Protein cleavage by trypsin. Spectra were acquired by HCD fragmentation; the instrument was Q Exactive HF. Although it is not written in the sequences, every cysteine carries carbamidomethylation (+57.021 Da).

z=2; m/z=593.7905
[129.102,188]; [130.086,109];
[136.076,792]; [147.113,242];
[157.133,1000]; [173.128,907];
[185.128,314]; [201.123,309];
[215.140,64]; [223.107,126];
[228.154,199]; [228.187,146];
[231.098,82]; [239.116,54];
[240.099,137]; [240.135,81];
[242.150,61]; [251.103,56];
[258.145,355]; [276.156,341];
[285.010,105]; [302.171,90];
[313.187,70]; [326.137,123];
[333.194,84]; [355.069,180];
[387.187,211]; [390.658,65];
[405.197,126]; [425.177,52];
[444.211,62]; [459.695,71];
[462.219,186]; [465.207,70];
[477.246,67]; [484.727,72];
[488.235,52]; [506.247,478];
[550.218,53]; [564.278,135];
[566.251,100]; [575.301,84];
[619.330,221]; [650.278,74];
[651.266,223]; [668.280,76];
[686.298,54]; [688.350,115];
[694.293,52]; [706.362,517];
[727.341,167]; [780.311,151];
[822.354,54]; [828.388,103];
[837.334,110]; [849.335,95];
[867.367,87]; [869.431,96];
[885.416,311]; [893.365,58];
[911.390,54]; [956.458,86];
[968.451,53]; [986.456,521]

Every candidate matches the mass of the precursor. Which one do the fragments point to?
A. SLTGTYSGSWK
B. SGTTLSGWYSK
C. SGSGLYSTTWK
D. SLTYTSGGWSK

SLTGTYSGSWK (A). Matching the b and y ions to the spectrum gives 10 for A, 2 for B, 2 for C and 6 for D.

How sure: 99%
Peak identities: y1-H2O 129.102, y1-NH3 130.086, Imm-Y 136.076, y1 147.113, a2 173.128, b2 201.123, b3 302.171, y2 333.194, y4 477.246, y9-H2O^2+ 484.727, y5 564.278, y6 727.341, y7 828.388, y8 885.416, y9-H2O 968.451, y9 986.456